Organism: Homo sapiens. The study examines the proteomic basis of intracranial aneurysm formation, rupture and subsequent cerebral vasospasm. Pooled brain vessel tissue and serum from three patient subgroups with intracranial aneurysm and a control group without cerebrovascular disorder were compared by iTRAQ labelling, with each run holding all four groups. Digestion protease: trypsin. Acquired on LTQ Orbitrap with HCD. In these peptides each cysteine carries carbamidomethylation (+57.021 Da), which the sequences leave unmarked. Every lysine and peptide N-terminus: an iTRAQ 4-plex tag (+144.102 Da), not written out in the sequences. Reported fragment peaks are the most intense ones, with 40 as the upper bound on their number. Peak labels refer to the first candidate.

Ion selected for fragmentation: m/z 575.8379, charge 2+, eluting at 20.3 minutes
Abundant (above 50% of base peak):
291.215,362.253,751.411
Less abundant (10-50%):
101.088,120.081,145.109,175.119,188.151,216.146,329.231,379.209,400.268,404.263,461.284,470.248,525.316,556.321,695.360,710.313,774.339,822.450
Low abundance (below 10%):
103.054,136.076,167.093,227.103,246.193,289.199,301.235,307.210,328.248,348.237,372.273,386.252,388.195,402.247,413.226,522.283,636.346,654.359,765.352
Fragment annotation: y1 = 291.215, y2 = 362.253, y3 = 525.316, y4 = 654.359, y5 = 751.411, y6 = 822.450, b1 = 216.146, b2 = 329.231, b3 = 400.268, y4-H2O = 636.346, a1 = 188.151, a2 = 301.235, a3 = 372.273, int PE = 227.103, immonium Y = 136.076, tag ion = 145.109
Candidates:
- ALAPEYAK (99%)
Chemical formula: C48[13C]6H87N11[15N]2O14
Monoisotopic mass: 1149.6637 Da
Precursor mass error: -2.2 ppm
Matched intensity: 65%
Protein's organism: Homo sapiens
Neutral mass: 1149.661 Da
Order taken from the database: none